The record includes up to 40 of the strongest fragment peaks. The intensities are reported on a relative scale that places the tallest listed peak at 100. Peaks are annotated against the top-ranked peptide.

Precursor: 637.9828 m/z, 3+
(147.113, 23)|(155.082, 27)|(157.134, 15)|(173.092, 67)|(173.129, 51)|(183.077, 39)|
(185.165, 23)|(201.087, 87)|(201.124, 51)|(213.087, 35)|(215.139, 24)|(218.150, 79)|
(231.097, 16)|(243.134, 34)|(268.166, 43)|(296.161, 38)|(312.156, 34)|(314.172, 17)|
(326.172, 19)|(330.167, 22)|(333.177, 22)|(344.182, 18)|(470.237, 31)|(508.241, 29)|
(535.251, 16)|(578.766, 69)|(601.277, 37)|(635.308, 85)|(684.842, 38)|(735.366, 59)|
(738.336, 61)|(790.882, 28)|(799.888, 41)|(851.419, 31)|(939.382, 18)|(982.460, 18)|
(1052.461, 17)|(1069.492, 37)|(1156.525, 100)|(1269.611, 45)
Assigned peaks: y1 147.113 | a2 173.092 | b2-18 183.077 | b2 201.087 | y2-17 201.124 | internal ET-18 213.087 | internal IE-28 215.139 | y2 218.150 | internal ET 231.097 | internal IE 243.134 | b3-18 296.161 | internal ETV-18 312.156 | b3 314.172 | internal IET-18 326.172 | internal ETV 330.167 | y3 333.177 | internal IET 344.182 | y4 470.237 | y9^2 535.251 | y10^2 578.766 | y5 601.277 | y11^2 635.308 | y12^2 684.842 | y13^2 735.366 | y6 738.336 | y14-18^2 790.882 | y14^2 799.888 | y7 851.419 | y8 982.460 | y9-17 1052.461 | y9 1069.492 | y10 1156.525 | y11 1269.611
Candidate peptides: {"EAIETVISSMLHMHDAK": "99%"}
PTMs: none; Elemental formula: C81H134N22O27S2; Calculated mass: 1910.9230 Da; Precursor error: +1.9 ppm; Intensity explained: 87%; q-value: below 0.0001; Observed mass: 1910.927 Da; Order not shown by the fragments: E1-A2

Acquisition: In terms of species, the sample is from Photorhabdus laumondii. The enzyme used for digestion was trypsin. What were the spectra measured on? Q Exactive.